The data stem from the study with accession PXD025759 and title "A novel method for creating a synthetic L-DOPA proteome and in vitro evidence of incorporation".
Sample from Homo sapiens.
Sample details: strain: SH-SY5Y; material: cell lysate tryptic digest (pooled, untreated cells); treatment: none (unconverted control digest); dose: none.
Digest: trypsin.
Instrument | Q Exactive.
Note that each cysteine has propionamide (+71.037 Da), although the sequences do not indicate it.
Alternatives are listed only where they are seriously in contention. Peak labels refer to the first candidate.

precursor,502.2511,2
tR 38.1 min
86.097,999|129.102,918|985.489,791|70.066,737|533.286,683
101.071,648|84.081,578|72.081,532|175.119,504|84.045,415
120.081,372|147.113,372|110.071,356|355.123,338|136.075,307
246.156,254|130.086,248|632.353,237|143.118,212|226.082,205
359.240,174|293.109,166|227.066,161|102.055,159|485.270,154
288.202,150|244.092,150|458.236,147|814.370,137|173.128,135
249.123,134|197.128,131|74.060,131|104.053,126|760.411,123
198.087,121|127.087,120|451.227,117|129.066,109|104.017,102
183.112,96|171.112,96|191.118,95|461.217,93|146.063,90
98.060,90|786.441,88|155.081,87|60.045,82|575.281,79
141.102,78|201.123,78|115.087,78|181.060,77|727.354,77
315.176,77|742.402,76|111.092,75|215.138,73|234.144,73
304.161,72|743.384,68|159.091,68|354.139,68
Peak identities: 175.119 -> y1+ +R, 246.156 -> y2+ +A, 359.240 -> y3+ +I, 533.286 -> y4+ +C, 632.353 -> y5+ +V, 760.411 -> y6+ +Q, 244.092 -> b2+ +QD, 743.384 -> y6-NH3+, 226.082 -> b2-H2O+, 227.066 -> b2-NH3+, 354.139 -> b3-H2O+, 355.123 -> b3-NH3+, 101.071 -> a1+, 72.081 -> V immonium, 84.045 -> Q-NH3 immonium, 86.097 -> L/I immonium
Plausible peptides:
1. QDQVCIAR: confident
Modified residues: only the fixed ones
Elemental formula: C40H70N14O14S
Backbone bonds with an ion: 6 of 7
Neutral mass: 1002.488 Da
Order not shown by the fragments: Q1-D2